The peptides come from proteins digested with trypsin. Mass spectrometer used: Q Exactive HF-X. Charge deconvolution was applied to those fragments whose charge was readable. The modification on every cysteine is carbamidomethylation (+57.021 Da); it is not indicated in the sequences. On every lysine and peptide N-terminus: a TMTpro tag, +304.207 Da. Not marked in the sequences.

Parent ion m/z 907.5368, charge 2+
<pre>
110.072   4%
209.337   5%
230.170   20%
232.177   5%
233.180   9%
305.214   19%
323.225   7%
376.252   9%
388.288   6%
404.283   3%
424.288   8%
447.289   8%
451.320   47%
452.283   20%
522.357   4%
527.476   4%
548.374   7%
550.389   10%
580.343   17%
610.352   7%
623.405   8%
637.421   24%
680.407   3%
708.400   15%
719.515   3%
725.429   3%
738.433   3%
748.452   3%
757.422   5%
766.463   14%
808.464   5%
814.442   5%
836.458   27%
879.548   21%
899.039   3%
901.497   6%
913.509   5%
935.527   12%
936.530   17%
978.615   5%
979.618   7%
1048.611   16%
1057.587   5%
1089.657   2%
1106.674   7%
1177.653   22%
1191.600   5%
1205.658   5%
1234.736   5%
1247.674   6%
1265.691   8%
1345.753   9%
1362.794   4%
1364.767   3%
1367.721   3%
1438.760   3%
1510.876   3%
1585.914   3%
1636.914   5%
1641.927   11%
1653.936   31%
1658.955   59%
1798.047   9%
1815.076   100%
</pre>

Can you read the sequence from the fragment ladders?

Precursor (2+) at m/z 907.5368: neutral mass 1813.059 Da.

y-ion ladder, read starting at the C-terminus, from H2O plus a proton (19.018):
y1 451.320: +432.302 = K(+304.21)
y2 550.389: +99.069 = V
y3 637.421: +87.032 = S
y4 766.463: +129.042 = E
y5 879.548: +113.085 = L/I
y6 978.615: +99.067 = V
y7 1106.674: +128.059 = Q
y8 1234.736: +128.062 = Q
y9 1362.794: +128.058 = Q
From the final y ion to the whole peptide (MH+): 451.27 = F with the terminal +304.21

Start at 1.007 (a proton) and follow the b series from the N-terminus:
b1 452.283: +451.276 = F with the terminal +304.21
b2 580.343: +128.060 = Q
b3 708.400: +128.057 = Q
b4 836.458: +128.058 = Q
b5 935.527: +99.069 = V
b6 1048.611: +113.084 = L/I
b7 1177.653: +129.042 = E
The gap from the last b ion to the whole peptide (MH+, less water) is 618.40, which corresponds to an unresolved gap

The matched sequence, FQQQVLESVK, has a theoretical mass of 1813.059 Da. Telling L from I takes more than these masses.

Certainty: almost certain
Assigned peaks: {"451.320": "y1", "550.389": "y2", "637.421": "y3", "766.463": "y4", "879.548": "y5", "978.615": "y6", "1106.674": "y7", "1234.736": "y8", "1362.794": "y9", "452.283": "b1", "580.343": "b2", "708.400": "b3", "836.458": "b4", "935.527": "b5", "1048.611": "b6", "1177.653": "b7", "748.452": "y4-H2O", "1089.657": "y7-NH3", "1345.753": "b9-H2O", "424.288": "a1", "680.407": "a3", "808.464": "a4", "305.214": "cleaved tag"}